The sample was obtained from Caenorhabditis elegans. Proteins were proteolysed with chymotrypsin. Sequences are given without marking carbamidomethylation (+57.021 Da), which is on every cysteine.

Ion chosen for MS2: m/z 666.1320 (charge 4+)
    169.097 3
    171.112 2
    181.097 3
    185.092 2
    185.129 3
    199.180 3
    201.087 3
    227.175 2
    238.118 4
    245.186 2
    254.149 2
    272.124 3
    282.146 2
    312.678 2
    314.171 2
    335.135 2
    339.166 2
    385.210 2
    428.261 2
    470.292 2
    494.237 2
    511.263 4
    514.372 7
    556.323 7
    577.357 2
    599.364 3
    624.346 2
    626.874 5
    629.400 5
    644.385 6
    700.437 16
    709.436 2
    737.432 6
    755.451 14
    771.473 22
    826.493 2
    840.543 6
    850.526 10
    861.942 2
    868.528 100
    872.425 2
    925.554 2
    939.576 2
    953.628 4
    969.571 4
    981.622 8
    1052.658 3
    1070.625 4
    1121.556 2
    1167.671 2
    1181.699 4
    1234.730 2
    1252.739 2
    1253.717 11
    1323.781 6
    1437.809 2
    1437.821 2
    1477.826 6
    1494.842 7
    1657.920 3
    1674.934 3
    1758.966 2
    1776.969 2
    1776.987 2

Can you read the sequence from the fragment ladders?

Since the precursor at m/z 666.1320 has charge 4+, its neutral mass is 2660.499 Da.

y ladder from the C-terminus, baseline water + proton = 19.018:
y2 245.186: +226.168 = tentatively L/I + L/I
y4 514.372: +269.186 = maybe L/I + R; order not shown
y5 629.400: +115.028 = D
y6 700.437: +71.037 = A
y7 771.473: +71.036 = A
y9 969.571: +198.098 = maybe P + T; order not shown
y10 1070.625: +101.054 = T
y11 1167.671: +97.046 = P
From the final y ion to the whole peptide (MH+): 1493.84 = a gap, not read here

b series read N-terminus first; origin at a proton (1.007):
b? 428.261: +427.254 = a gap, not read here
b? 556.323: +128.062 = Q
b? 755.451: +199.128 = maybe A + K; order not shown
b? 868.528: +113.077 = L/I
b? 981.622: +113.094 = L/I
b? 1052.658: +71.036 = A
b? 1181.699: +129.041 = E
b? 1252.739: +71.040 = A
b? 1323.781: +71.042 = A
b? 1437.821: +114.040 = N
b? 1494.842: +57.021 = G

Reading, N- to C-terminus: <427.254>Q<199.128>LLAEAANGPT<198.098>AAD<269.186><226.168> (unresolved stretches are given as masses). L = Leu or Ile.

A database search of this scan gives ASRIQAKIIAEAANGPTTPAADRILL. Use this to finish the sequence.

427.254 = ASRI (calculated 427.254)
199.128 = AK (calculated 199.132)
198.098 = TP (calculated 198.100)
269.186 = RI (calculated 269.185)
226.168 = LL (calculated 226.168)
Total: 2660.497 Da calculated, 2660.499 Da from the precursor.

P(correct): 0.99
Identified fragments: 245.186 y2 | 514.372 y4 | 629.400 y5 | 700.437 y6 | 771.473 y7 | 969.571 y9 | 1070.625 y10 | 1167.671 y11 | 428.261 b4 | 556.323 b5 | 755.451 b7 | 868.528 b8 | 981.622 b9 | 1052.658 b10 | 1181.699 b11 | 1252.739 b12 | 626.874 b12^2 | 1323.781 b13 | 1437.821 b14 | 1494.842 b15 | 227.175 y2-H2O | 737.432 b7-H2O | 850.526 b8-H2O | 1234.730 b12-H2O | 1477.826 b15-NH3 | 1674.934 b17-H2O | 1776.969 b18-NH3 | 840.543 a8 | 953.628 a9 | 169.097 int. PA | 185.129 int. IA | 201.087 int. AE | 272.124 int. AEA | 314.171 int. IAE | 385.210 int. IAEA | 511.263 int. PAADR | 624.346 int. PAADRI